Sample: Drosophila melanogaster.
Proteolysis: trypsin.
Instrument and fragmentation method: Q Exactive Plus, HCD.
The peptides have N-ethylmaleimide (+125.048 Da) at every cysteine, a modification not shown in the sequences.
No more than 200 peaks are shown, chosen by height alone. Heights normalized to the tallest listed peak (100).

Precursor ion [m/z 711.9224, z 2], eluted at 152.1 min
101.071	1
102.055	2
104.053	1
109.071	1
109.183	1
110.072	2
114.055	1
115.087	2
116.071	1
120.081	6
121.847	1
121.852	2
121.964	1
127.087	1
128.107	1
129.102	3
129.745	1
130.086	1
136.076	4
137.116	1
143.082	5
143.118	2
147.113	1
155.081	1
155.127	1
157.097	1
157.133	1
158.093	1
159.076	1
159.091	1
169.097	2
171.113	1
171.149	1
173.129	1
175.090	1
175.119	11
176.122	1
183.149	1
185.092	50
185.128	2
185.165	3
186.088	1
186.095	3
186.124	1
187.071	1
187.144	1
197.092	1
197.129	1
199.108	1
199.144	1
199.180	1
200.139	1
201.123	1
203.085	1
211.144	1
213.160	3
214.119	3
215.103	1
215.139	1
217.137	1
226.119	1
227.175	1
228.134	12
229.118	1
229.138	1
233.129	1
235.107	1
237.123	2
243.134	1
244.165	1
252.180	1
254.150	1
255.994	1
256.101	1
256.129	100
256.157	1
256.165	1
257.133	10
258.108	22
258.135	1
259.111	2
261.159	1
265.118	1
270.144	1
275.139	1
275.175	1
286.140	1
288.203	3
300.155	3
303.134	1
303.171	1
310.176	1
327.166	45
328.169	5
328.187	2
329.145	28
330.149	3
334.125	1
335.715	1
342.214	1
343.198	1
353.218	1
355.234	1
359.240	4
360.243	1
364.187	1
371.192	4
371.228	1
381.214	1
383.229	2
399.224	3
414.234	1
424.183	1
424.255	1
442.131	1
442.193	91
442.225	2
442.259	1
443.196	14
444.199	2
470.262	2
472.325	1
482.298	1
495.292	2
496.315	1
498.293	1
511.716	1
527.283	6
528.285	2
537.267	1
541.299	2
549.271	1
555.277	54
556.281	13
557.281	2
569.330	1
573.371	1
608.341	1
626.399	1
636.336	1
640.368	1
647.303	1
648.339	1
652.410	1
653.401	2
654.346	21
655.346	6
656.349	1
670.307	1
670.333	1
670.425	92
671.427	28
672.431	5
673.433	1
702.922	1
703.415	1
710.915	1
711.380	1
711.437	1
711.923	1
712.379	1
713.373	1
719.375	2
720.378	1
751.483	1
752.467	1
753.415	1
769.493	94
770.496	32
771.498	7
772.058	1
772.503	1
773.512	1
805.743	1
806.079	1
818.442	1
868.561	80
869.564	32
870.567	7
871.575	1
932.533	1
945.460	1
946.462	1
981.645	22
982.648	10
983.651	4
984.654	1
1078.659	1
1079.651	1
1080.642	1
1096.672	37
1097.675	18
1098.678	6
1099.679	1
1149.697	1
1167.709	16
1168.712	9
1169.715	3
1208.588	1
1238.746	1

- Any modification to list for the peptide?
  Modified: yes (acetylation on the N-terminus).

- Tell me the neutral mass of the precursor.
  M = (m/z − 1.00728) × 2 = 1421.830 Da.

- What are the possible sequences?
  [+42.0106]-AAAADLVVPTLAIR - 0.99

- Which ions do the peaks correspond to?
    175.119 y1 +R
  288.203 y2 +I
  359.240 y3 +A
  472.325 y4 +L
  573.371 y5 +T
  670.425 y6 +P
  769.493 y7 +V
  868.561 y8 +V
  981.645 y9 +L
  1096.672 y10 +D
  1167.709 y11 +A
  1238.746 y12 +A
  114.055 b1 +[+42.0106]-A
  185.092 b2 +A
  256.129 b3 +A
  327.166 b4 +A
  442.193 b5 +D
  555.277 b6 +L
  654.346 b7 +V
  753.415 b8 +V
  158.093 y1-NH3
  342.214 y3-NH3
  652.410 y6-H2O
  653.401 y6-NH3
  751.483 y7-H2O
  752.467 y7-NH3
  1078.659 y10-H2O
  1149.697 y11-H2O
  424.183 b5-H2O
  537.267 b6-H2O
  636.336 b7-H2O
  157.097 a2
  228.134 a3
  527.283 a6
  711.923 prec 2+
  115.087 int. AA-CO
  143.082 int. AA
  157.133 int. LA-CO
  159.076 int. AD-CO
  171.113 int. PT-CO
  171.149 int. VV-CO
  185.128 int. LA
  185.165 int. LV-CO
  187.071 int. AD
  187.144 int. TL-CO
  197.129 int. VP
  199.108 int. PT
  199.144 int. VV
  201.123 int. DL-CO
  213.160 int. LV
  214.119 int. AAA
  215.139 int. TL
  229.118 int. DL
  258.108 int. AAD
  300.155 int. ADL
  328.187 int. DLV
  329.145 int. AAAD
  371.192 int. AADL
  383.229 int. PTLA
  399.224 int. ADLV
  496.315 int. PTLAI
  176.122 y1 isotope
  229.138 a3 isotope
  257.133 b3 isotope
  258.135 b3 2nd isotope
  259.111 int. AAD isotope
  328.169 b4 isotope
  330.149 int. AAAD isotope
  360.243 y3 isotope
  443.196 b5 isotope
  444.199 b5 2nd isotope
  528.285 a6 isotope
  556.281 b6 isotope
  557.281 b6 2nd isotope
  655.346 b7 isotope
  656.349 b7 2nd isotope
  671.427 y6 isotope
  672.431 y6 2nd isotope
  673.433 y6 3rd isotope
  770.496 y7 isotope
  771.498 y7 2nd isotope
  772.503 y7 3rd isotope
  869.564 y8 isotope
  870.567 y8 2nd isotope
  871.575 y8 3rd isotope
  982.648 y9 isotope
  983.651 y9 2nd isotope
  984.654 y9 3rd isotope
  1097.675 y10 isotope
  1098.678 y10 2nd isotope
  1099.679 y10 3rd isotope
  1168.712 y11 isotope
  1169.715 y11 2nd isotope

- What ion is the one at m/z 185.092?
  It is b2 at m/z 185.092: the first 2 residues (AA), charge 1+.